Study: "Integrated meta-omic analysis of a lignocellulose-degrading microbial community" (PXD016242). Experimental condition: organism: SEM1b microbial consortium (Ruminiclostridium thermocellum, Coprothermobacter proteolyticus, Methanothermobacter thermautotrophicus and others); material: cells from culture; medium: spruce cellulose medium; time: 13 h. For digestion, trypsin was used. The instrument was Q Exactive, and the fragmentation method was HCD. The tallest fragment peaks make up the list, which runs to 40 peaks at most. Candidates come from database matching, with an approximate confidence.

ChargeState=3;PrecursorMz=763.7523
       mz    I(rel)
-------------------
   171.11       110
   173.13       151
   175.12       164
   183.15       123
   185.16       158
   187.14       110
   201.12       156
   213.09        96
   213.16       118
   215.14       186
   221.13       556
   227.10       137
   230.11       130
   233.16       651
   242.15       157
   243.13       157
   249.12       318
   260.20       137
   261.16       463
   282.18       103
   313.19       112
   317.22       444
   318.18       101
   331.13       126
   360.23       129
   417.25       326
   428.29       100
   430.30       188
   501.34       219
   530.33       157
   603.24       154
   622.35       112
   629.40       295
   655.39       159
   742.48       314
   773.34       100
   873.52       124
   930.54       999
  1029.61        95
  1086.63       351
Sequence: FIVGIGGSATNDAGVGMLQALGIK
Estimated confidence: very likely, 90%
Mods: none; Formula: C101H169N27O31S; Backbone bonds with an ion: 14 of 23; Organism: Coprothermobacter proteolyticus; Observed mass: 2288.235 Da
Marked peaks:
171.11 → int. GI
185.16 → int. IV-CO
213.16 → int. IV
233.16 → a2
242.15 → int. LQ
260.20 → y2
261.16 → b2
313.19 → int. LQA
317.22 → y3
331.13 → int. TND
360.23 → b3
417.25 → b4
430.30 → y4
501.34 → y5
530.33 → b5
629.40 → y6
742.48 → y7
873.52 → y8
930.54 → y9
1029.61 → y10
1086.63 → y11